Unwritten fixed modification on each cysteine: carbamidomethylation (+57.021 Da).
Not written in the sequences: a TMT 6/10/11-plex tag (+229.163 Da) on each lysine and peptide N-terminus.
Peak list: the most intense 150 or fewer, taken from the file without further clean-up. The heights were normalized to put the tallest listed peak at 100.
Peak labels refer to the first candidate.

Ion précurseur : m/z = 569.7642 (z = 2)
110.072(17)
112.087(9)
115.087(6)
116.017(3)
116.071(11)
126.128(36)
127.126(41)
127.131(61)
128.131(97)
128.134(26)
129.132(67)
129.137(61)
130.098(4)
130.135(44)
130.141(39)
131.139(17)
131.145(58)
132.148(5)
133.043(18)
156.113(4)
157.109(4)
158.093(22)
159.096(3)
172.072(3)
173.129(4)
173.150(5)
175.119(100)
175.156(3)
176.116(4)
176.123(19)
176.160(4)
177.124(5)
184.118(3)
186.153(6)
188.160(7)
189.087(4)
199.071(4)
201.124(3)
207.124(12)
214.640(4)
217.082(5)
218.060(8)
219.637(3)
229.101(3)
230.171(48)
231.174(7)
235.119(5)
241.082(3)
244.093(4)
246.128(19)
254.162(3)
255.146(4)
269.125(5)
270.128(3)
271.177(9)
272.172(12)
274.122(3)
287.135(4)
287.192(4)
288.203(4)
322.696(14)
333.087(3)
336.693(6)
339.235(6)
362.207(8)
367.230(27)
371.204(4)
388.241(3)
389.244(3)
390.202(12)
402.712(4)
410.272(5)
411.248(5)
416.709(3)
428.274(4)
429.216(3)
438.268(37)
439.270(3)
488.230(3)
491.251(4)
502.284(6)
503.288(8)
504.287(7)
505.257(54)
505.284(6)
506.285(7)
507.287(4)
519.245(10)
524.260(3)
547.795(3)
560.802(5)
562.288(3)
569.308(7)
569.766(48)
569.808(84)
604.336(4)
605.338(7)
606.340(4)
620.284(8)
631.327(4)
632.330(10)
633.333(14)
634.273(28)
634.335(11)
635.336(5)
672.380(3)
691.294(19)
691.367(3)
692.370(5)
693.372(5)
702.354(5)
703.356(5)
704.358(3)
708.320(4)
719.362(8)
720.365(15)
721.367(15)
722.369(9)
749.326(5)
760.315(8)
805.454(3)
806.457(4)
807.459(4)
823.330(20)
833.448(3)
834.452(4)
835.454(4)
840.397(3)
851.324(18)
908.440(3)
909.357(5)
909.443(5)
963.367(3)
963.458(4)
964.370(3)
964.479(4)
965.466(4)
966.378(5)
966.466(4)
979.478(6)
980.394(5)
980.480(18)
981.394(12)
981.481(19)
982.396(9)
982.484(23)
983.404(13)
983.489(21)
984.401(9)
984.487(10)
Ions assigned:
175.119 → y1
288.203 → y2
505.257 → y4
620.284 → y5
749.326 → y6
390.202 → b1
519.245 → b2
634.273 → b3
691.294 → b4
851.324 → b5
157.109 → y1-H2O
158.093 → y1-NH3
271.177 → y2-NH3
488.230 → y4-NH3
362.207 → a1
491.251 → a2
823.330 → a5
569.766 → precursor^2+
333.087 → DGC internal
112.087 → immonium R-NH3
133.043 → immonium C(cam)
230.171 → intact tag
126.128 → reporter
127.126 → reporter
127.131 → reporter
128.131 → reporter
128.134 → reporter
129.132 → reporter
129.137 → reporter
130.135 → reporter
130.141 → reporter
131.139 → reporter
131.145 → reporter
132.148 → reporter isotope
159.096 → y1-NH3 isotope
176.123 → y1 isotope
177.124 → y1 2nd isotope
231.174 → intact tag isotope
Possible identities:
1. CEDGCIR | 99%
PTMs: only the fixed ones
Chemical formula: C41[13C]4H76N13[15N]O16S2
Mass error: +2.5 ppm
Explained intensity: 56%
Backbone bonds with an ion: 6 of 6
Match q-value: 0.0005
Measured neutral mass: 1137.514 Da
Order not fixed by the main ion series: none

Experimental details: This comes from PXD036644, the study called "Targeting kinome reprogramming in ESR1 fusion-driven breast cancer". Species listed for the study: Homo sapiens and Mus musculus. Conditions of this sample: material: patient-derived xenograft tumor; clinical group: ER-positive breast cancer; fraction: 05. The proteins were cleaved with trypsin. These are HCD spectra acquired on LTQ Orbitrap.